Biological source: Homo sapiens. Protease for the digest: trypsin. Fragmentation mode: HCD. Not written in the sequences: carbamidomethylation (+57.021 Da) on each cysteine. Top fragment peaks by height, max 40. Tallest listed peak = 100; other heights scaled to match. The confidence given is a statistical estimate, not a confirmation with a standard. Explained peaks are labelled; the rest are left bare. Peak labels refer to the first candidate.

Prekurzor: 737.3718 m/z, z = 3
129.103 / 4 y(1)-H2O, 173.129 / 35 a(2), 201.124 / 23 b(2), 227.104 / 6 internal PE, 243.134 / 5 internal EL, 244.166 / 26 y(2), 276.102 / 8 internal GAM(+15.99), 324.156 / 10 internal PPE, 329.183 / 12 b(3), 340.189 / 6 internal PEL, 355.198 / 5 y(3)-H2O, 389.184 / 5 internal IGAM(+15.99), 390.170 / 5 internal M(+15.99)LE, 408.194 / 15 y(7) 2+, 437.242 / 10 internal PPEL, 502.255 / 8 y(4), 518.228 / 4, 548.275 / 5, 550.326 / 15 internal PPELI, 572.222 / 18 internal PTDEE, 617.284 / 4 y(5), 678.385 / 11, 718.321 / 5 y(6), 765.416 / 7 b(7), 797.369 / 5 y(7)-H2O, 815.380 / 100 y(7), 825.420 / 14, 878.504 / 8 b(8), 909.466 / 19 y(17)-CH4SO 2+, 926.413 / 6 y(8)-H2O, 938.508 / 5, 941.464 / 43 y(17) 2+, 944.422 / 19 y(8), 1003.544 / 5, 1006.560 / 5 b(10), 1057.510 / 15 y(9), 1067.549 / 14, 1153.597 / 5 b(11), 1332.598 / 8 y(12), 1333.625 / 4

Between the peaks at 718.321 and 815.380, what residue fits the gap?
The residue mass of proline (P) is 97.053, which matches the gap of 97.059.

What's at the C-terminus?
Lysine, K.

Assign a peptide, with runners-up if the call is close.
SLQPPELIGAM(+15.99)LEPTDEEPK (confidence 99%)

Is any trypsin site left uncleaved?
None were missed.

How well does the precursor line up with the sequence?
Calculated m/z 737.3681 implies an error of +5.0 ppm.